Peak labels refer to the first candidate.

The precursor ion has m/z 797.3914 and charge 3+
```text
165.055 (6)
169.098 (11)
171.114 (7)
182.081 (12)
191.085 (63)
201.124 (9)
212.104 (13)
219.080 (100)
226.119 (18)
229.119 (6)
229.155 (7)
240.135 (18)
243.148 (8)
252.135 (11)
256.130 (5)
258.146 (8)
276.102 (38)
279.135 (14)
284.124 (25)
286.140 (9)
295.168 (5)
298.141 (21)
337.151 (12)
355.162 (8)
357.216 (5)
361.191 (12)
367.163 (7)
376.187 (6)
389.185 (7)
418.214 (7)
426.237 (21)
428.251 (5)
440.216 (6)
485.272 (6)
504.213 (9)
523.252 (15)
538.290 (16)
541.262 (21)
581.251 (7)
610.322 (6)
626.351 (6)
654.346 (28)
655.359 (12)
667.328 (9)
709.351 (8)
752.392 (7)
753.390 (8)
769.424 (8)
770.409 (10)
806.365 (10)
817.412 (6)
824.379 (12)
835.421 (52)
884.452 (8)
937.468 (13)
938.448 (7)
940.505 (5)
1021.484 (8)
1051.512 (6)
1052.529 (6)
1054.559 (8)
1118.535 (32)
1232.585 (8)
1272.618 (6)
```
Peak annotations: y1 at 182.08, y2 at 295.17, y4 at 538.29, y5 at 667.33, y7 at 835.42, y7 2+ at 418.21, y9 at 1021.48, y10 at 1118.54, y11 at 1232.59, b2 at 219.08, b3 at 276.10, b4 at 389.19, b5 at 504.21, b10 2+ at 523.25, b12 at 1272.62, y7-H2O at 817.41, b3-CH4SO at 212.10, b5-CH4SO at 440.22, b7-CH4SO at 610.32, a2 at 191.09, a4 at 361.19, internal-PA at 169.10, internal-GL at 171.11, internal-LD-CO at 201.12, internal-LD at 229.12, internal-EK-H2O at 240.14, internal-EK at 258.15, internal-PGE at 284.12, internal-GLD at 286.14, internal-EPA at 298.14, internal-GEPA at 355.16, internal-KDL at 357.22, internal-PAEK at 426.24, internal-IENK at 485.27, internal-PAEKD at 541.26, internal-PAEKDL at 654.35
What it could be:
1. M[Oxidation]AGLDGIENKINPGEPAEKDLY (prob. 0.99)
Molecular formula: C103H164N26O37S
Monoisotopic mass: 2389.1471 Da
Precursor mass error: +2.2 ppm
Bond coverage: 13 of 21
Species: Nitrospira moscoviensis
Residues the ladder does not order: M1-A2, G6-K10, G14-E15, P16-A17, K19-D20

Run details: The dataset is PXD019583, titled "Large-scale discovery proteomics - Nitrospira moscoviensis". Sampled organism(s): Nitrospira moscoviensis. Sample details: strain: M-1; genome: NZ_CP011801.1; material: cells; medium: NOB mineral salts medium with nitrite; setting: membrane bioreactor, steady state; extract: membrane protein fraction (DDM solubilised). Digestion protease: chymotrypsin. Source instrument: Q Exactive.